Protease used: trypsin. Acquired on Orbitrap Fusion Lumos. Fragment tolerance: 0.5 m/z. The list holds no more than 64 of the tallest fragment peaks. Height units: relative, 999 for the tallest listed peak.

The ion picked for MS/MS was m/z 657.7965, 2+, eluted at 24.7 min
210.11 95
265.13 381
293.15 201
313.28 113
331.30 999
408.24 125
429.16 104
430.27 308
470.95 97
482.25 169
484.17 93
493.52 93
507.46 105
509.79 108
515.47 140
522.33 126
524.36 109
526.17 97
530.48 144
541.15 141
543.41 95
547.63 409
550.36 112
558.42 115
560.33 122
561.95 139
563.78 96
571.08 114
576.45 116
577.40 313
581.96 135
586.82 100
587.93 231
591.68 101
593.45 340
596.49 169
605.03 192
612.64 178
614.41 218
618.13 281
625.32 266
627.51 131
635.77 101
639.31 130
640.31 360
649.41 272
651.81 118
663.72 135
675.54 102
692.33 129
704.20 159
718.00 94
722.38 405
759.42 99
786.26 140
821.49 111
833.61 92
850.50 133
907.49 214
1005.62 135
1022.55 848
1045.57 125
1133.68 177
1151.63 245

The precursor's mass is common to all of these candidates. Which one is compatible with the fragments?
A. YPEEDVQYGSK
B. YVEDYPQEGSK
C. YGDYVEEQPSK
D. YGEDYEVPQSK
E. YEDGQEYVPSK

YEDGQEYVPSK (E). Counting the matched b and y ions gives 3 for A, 3 for B, 6 for C, 5 for D and 11 for E.

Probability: 99%
Peak labels: 265.13 [a2], 293.15 [b2], 313.28 [y3-18], 331.30 [y3], 408.24 [b3], 430.27 [y4], 576.45 [y10^2 or y5-17], 593.45 [y5], 722.38 [y6 or b6], 850.50 [y7], 907.49 [y8], 1022.55 [y9], 1151.63 [y10]